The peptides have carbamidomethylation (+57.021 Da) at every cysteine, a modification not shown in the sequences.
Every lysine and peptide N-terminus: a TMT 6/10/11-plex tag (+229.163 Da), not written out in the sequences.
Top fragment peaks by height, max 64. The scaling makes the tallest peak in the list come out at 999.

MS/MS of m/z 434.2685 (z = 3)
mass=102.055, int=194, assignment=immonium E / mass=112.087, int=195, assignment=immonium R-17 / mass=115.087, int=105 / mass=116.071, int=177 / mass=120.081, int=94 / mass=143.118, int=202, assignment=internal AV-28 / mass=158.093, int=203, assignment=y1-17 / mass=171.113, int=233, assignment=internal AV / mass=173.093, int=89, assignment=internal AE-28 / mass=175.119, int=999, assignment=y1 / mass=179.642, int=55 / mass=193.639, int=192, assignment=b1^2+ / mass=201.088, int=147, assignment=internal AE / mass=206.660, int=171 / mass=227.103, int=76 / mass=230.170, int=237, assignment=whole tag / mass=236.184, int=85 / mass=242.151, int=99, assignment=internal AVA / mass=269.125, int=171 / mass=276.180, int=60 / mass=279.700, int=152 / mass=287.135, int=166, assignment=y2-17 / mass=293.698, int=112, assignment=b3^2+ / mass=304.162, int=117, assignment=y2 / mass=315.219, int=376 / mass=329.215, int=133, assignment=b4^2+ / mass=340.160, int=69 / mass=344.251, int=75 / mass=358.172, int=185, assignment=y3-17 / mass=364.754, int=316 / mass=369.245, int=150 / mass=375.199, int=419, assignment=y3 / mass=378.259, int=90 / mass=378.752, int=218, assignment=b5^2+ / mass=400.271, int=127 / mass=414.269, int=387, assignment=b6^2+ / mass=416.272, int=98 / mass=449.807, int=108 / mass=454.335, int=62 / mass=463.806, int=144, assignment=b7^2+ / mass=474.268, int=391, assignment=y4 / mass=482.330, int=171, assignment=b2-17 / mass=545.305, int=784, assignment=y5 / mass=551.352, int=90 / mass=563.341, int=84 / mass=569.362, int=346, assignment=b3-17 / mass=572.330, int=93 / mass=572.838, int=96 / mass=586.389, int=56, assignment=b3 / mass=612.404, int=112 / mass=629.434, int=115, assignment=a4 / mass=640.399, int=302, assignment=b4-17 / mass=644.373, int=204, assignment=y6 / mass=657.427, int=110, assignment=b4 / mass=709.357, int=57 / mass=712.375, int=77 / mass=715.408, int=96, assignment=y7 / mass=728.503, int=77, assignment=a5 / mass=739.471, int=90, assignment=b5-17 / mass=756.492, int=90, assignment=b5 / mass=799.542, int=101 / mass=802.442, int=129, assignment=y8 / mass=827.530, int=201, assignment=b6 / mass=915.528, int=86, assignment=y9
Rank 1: RISAVAVAER, 99%
PTMs: only the fixed ones; Formula: C53[13C]4H102N17[15N]O16; Calculated monoisotopic mass: 1299.7826 Da; Precursor mass error: +0.8 ppm; Bond coverage: 9 of 9; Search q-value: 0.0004; Precursor neutral mass: 1299.784 Da

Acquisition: The sample derives from Mus musculus. Conditions of this sample: strain: C3H/10T1/2; material: cell lysate; extract: 4xS1m aptamer RNA pulldown, RNase A eluate. Proteins were cut into peptides with trypsin. The instrument in this experiment was LTQ Orbitrap Elite; ions were fragmented by HCD.